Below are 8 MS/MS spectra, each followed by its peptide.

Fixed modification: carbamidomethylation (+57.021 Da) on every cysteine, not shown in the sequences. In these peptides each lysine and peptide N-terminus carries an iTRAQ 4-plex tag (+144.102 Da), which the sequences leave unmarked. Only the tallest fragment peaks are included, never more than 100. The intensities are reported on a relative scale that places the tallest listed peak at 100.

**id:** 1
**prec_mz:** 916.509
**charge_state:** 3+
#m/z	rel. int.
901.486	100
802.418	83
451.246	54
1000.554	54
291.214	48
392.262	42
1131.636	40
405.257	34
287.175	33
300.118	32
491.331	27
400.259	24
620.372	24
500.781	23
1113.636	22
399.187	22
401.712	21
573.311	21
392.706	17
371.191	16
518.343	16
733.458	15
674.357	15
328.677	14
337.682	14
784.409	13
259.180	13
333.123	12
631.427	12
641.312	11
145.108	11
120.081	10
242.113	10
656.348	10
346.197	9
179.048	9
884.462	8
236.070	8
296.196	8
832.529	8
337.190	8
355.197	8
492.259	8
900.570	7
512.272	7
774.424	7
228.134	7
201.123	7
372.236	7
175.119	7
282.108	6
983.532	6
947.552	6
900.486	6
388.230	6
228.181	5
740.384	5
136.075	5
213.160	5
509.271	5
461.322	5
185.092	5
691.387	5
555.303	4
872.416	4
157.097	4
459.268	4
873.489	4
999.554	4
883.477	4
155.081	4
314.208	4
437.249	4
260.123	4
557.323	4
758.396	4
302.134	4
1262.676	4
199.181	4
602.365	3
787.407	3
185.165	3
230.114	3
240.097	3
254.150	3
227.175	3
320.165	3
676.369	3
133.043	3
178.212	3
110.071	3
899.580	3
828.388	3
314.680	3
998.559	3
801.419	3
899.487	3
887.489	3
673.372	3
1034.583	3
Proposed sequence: LNSNTQVVLLSATMPSDVLEVTK [confident]
What each peak is: {"cleaved tag": 145.108, "internal PS-CO": 157.097, "internal PS": 185.092, "internal VL-CO": 185.165, "internal LL-CO": 199.181, "internal LS": 201.123, "internal VL": 213.160, "internal LL": 227.175, "internal QV": 228.134, "internal TQ": 230.114, "internal SAT-H2O": 242.113, "internal SAT": 260.123, "internal PSD-H2O": 282.108, "y1": 291.214, "internal LLS-H2O": 296.196, "internal PSD": 300.118, "internal SDV": 302.134, "internal LLS": 314.208, "b2": 372.236, "y2": 392.262, "internal PSDV": 399.187, "b3": 459.268, "y3": 491.331, "internal PSDVL": 512.272, "b4-H2O": 555.303, "b4": 573.311, "y4-H2O": 602.365, "y4": 620.372, "internal PSDVLE": 641.312, "b5-H2O": 656.348, "b5": 674.357, "y5": 733.458, "a6": 774.424, "b6-H2O": 784.409, "b6": 802.418, "y6": 832.529, "a7": 873.489, "b7-H2O": 883.477, "b7-NH3": 884.462, "b7": 901.486, "y7": 947.552, "b8-NH3": 983.532, "b8": 1000.554, "y8": 1034.583, "b9": 1113.636, "y9": 1131.636, "y10": 1262.676}

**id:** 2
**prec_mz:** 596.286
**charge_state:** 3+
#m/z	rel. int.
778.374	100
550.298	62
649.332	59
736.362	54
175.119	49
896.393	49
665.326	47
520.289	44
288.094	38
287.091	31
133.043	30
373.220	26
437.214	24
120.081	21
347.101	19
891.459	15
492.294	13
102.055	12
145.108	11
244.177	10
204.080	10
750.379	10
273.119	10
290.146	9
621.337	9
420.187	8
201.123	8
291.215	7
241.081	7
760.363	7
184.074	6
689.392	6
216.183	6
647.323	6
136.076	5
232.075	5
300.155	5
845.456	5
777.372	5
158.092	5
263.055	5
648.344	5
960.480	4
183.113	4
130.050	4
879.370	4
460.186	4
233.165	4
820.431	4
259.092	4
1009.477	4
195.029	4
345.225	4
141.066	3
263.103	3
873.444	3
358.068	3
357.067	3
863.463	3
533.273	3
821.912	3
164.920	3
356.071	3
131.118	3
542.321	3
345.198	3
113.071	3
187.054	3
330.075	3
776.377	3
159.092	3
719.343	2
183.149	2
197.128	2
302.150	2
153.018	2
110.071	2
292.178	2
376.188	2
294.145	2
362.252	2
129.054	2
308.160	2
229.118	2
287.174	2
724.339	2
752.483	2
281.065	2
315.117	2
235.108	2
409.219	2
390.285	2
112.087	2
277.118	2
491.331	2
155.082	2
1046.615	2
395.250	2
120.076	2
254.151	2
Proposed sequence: VEFEELCADLFDR [confident]
What each peak is: {"immonium E": 102.055, "immonium R-NH3": 112.087, "immonium F": 120.081, "immonium C(cam)": 133.043, "cleaved tag": 145.108, "y1-NH3": 158.092, "y1": 175.119, "internal DL-CO": 201.123, "internal CA-CO": 204.080, "a1": 216.183, "internal DL": 229.118, "internal CA": 232.075, "internal FD-CO": 235.108, "internal EE-H2O": 241.081, "b1": 244.177, "internal EE": 259.092, "internal FD": 263.103, "y2-NH3": 273.119, "internal EF": 277.118, "y2": 290.146, "internal ADL": 300.155, "a2": 345.225, "internal CAD": 347.101, "b2": 373.220, "internal DLF": 376.188, "y3-NH3": 420.187, "y3": 437.214, "internal LCAD": 460.186, "a3": 492.294, "b3": 520.289, "y4-NH3": 533.273, "y4": 550.298, "a4": 621.337, "b4": 649.332, "y5": 665.326, "y6-NH3": 719.343, "y6": 736.362, "a5": 750.379, "b5-H2O": 760.363, "b5": 778.374, "a6": 863.463, "b6-H2O": 873.444, "y7-NH3": 879.370, "b6": 891.459, "y7": 896.393, "y8": 1009.477}

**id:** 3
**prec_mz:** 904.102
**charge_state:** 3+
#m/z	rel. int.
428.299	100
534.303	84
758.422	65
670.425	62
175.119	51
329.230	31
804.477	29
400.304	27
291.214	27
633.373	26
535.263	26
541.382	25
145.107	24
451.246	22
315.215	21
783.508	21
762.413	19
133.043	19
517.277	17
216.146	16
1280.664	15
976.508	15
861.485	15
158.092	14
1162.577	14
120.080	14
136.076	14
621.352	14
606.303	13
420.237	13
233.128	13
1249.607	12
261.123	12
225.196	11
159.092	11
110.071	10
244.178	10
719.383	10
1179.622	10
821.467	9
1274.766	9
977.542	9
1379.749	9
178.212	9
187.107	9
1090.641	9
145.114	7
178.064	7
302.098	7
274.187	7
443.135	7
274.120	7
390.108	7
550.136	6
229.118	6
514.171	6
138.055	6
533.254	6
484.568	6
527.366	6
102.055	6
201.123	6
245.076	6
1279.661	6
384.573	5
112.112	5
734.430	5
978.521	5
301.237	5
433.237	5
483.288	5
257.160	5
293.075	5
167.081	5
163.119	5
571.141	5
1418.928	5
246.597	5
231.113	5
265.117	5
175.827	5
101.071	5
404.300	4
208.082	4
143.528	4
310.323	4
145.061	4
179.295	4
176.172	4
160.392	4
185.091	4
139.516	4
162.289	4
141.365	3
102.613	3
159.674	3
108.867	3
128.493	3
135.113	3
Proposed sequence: ALVLELCCNDESGEDVEVPYVR [confident]
What each peak is: {"immonium E": 102.055, "immonium C(cam)": 133.043, "immonium Y": 136.076, "internal SG": 145.061, "y1-NH3": 158.092, "y1": 175.119, "internal VE-CO": 201.123, "b1": 216.146, "internal VE": 229.118, "internal PY-CO": 233.128, "internal DE": 245.076, "y2-NH3": 257.160, "internal PY": 261.123, "internal LC": 274.120, "y2": 274.187, "a2": 301.237, "internal GED": 302.098, "b2": 329.230, "internal CND": 390.108, "a3": 400.304, "b3": 428.299, "y4-NH3": 517.277, "y4": 534.303, "b4": 541.382, "internal CCND": 550.136, "y5": 633.373, "b5": 670.425, "y6": 762.413, "b6": 783.508, "y7": 861.485, "y8": 976.508, "y10": 1162.577, "y11": 1249.607}

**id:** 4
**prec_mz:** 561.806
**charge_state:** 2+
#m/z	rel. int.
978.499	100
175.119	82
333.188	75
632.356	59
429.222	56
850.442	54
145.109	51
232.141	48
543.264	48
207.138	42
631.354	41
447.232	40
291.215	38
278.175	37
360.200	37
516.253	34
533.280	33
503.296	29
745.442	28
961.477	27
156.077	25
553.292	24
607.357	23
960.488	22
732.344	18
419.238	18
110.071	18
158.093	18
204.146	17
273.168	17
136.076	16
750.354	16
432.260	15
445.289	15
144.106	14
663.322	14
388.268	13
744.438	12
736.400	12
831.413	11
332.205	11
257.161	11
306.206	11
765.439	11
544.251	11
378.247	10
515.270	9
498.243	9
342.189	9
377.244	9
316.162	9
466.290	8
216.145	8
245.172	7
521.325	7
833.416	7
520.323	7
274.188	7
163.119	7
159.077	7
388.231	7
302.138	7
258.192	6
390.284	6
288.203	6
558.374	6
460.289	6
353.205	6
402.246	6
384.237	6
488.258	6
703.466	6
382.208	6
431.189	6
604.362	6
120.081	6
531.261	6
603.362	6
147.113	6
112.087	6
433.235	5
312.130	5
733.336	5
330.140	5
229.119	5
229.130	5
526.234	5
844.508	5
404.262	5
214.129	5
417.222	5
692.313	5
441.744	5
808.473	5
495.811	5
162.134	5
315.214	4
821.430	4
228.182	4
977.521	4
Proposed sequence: QNEFSVVR [confident]
What each peak is: {"immonium R-NH3": 112.087, "immonium F": 120.081, "cleaved tag": 145.109, "y1-NH3": 158.093, "y1": 175.119, "a1": 245.172, "y2-NH3": 257.161, "b1": 273.168, "y2": 274.188, "y4": 460.289, "a3": 488.258, "b3-H2O": 498.243, "b3": 516.253, "precursor-NH3++": 553.292, "y5": 607.357, "b4": 663.322, "b5-H2O": 732.344, "y6": 736.400, "b5": 750.354, "b6-H2O": 831.413, "y7-NH3": 833.416, "y7": 850.442}

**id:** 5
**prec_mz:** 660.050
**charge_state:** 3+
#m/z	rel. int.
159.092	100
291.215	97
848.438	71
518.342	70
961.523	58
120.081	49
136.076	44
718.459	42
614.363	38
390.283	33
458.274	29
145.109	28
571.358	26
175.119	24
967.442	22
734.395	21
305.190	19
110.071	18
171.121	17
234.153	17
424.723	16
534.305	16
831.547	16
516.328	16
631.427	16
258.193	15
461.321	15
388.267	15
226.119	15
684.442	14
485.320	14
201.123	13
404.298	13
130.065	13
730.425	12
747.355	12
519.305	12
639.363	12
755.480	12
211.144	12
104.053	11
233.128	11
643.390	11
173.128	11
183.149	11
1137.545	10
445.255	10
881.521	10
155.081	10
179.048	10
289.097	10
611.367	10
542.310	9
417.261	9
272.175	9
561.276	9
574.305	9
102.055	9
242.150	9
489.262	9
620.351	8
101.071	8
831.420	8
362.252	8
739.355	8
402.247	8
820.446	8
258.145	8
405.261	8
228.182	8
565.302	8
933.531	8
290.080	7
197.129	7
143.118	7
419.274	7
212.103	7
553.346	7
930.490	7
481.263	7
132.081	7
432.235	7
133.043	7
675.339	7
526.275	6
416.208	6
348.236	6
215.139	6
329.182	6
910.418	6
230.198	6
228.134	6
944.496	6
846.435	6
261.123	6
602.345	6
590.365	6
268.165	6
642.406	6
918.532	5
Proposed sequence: IFNTNNLWISLGAVK [confident]
What each peak is: {"immonium F": 120.081, "cleaved tag": 145.109, "immonium W": 159.092, "internal IS-CO": 173.128, "internal IS": 201.123, "internal NL": 228.134, "a1": 230.198, "internal LGA": 242.150, "internal SLG": 258.145, "b1": 258.193, "y1": 291.215, "internal SLGA": 329.182, "y2": 390.283, "b2": 405.261, "y3": 461.321, "y4": 518.342, "b3": 519.305, "b4-H2O": 602.345, "y10-NH3++": 614.363, "b4": 620.351, "y5": 631.427, "y6": 718.459, "y12++": 730.425, "b5": 734.395, "a6": 820.446, "b6-NH3": 831.420, "y7": 831.547, "b6": 848.438, "a7": 933.531, "b7-NH3": 944.496, "b7": 961.523}

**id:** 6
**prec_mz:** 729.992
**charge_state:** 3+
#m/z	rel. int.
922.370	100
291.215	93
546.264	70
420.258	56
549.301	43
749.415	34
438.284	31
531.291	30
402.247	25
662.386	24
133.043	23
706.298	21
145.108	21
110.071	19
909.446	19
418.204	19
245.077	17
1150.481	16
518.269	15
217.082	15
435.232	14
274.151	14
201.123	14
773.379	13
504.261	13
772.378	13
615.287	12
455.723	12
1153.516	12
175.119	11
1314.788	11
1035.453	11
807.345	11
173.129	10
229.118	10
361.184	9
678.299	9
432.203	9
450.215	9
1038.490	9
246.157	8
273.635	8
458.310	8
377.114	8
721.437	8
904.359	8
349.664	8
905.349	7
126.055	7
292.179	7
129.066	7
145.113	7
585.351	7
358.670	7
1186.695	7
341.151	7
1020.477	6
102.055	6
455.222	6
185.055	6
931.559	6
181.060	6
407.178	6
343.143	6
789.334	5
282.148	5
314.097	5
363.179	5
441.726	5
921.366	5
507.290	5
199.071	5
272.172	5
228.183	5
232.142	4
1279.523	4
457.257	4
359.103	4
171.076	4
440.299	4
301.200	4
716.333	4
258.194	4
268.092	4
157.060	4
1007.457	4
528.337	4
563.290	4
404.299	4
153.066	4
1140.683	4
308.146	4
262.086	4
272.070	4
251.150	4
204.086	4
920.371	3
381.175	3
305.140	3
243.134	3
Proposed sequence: ESGQCTDIDECSLEEK [confident]
What each peak is: {"immonium E": 102.055, "immonium C(cam)": 133.043, "cleaved tag": 145.108, "internal SL-CO": 173.129, "internal TD-H2O": 199.071, "internal SL": 201.123, "internal TD": 217.082, "internal DI": 229.118, "internal LE": 243.134, "internal DE": 245.077, "a1": 246.157, "internal CT": 262.086, "b1": 274.151, "y1": 291.215, "internal CTD-H2O": 359.103, "b2": 361.184, "internal CTD": 377.114, "y2-H2O": 402.247, "b3": 418.204, "y2": 420.258, "y6++": 455.222, "a4": 518.269, "y3-H2O": 531.291, "b4": 546.264, "y3": 549.301, "y4": 662.386, "a5": 678.299, "b5": 706.298, "y5": 749.415, "b6-H2O": 789.334, "b6": 807.345, "b7-H2O": 904.359, "b7-NH3": 905.349, "y6": 909.446, "b7": 922.370, "a8": 1007.457, "y7-H2O": 1020.477, "b8": 1035.453, "y7": 1038.490, "b9": 1150.481, "y8": 1153.516, "b10": 1279.523}

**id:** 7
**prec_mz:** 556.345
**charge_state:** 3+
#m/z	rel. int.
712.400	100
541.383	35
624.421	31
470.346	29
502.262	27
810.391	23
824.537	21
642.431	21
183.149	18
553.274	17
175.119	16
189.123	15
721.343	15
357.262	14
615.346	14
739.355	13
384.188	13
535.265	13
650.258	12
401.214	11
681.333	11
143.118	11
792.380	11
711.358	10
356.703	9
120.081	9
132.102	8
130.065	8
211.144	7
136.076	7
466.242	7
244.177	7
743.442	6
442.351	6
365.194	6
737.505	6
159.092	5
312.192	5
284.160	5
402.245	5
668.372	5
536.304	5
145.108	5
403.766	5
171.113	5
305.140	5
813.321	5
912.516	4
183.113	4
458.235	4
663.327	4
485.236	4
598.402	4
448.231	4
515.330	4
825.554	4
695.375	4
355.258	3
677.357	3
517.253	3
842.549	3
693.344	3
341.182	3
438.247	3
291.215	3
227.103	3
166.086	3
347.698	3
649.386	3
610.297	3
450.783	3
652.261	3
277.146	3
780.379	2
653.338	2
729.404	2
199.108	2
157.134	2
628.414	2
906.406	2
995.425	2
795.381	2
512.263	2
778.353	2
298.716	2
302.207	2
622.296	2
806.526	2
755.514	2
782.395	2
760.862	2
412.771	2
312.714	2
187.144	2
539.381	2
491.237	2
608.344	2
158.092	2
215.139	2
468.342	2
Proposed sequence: VLLATLSIPITPER [confident]
What each peak is: {"cleaved tag": 145.108, "y1-NH3": 158.092, "internal TP-CO": 171.113, "y1": 175.119, "internal IP-CO": 183.149, "internal TL-CO": 187.144, "internal TP": 199.108, "internal IP": 211.144, "internal TL": 215.139, "internal PE": 227.103, "b1": 244.177, "internal PIT": 312.192, "y6-H2O++": 347.698, "y6++": 356.703, "b2": 357.262, "y3-NH3": 384.188, "y3": 401.214, "a3": 442.351, "b3": 470.346, "y4-NH3": 485.236, "y4": 502.262, "b4": 541.383, "y5": 615.346, "b5-H2O": 624.421, "b5": 642.431, "y6-NH3": 695.375, "y6": 712.400, "b6-H2O": 737.505, "b6": 755.514, "b7-H2O": 824.537, "b7": 842.549, "y8": 912.516}

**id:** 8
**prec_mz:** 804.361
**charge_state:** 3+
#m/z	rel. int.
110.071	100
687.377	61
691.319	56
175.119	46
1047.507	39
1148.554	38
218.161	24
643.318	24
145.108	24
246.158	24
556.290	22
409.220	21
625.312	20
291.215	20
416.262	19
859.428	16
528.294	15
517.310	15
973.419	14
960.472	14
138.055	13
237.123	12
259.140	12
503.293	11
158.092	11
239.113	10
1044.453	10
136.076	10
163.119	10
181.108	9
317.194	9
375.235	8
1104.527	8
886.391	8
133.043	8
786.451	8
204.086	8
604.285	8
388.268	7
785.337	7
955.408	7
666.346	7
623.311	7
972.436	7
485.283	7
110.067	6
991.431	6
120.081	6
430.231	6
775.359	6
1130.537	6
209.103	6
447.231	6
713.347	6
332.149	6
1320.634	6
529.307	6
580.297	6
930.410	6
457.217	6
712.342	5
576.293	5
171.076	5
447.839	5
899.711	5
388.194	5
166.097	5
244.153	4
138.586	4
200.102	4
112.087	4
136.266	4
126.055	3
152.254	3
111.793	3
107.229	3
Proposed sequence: TYFSCTSAHTSTGDGTAM[+15.9949]VTR [probable]
What each peak is: {"immonium H": 110.071, "immonium R-NH3": 112.087, "immonium F": 120.081, "immonium C(cam)": 133.043, "immonium Y": 136.076, "y2++": 138.586, "cleaved tag": 145.108, "y1-NH3": 158.092, "y1": 175.119, "a1": 218.161, "b1": 246.158, "y2-NH3": 259.140, "y3": 375.235, "b2": 409.220, "a3": 528.294, "y5-CH4SO": 529.307, "b3": 556.290, "b4-H2O": 625.312, "b4": 643.318, "y7-CH4SO": 687.377, "b5-H2O": 785.337, "y9-CH4SO": 859.428, "b6-H2O": 886.391, "y10-CH4SO": 960.472, "b7-H2O": 973.419, "b7": 991.431, "b8-H2O": 1044.453, "y11-CH4SO": 1047.507, "y12-CH4SO": 1148.554}

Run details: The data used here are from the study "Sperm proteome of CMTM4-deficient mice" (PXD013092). The biological material was derived from Mus musculus. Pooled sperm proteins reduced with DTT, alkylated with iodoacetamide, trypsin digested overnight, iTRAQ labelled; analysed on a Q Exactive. Conditions of this sample: material: sperm; itraq mix: Cmtm4 knockout and wild type. Peptides were produced with trypsin as the protease. Analysis was carried out on Q Exactive.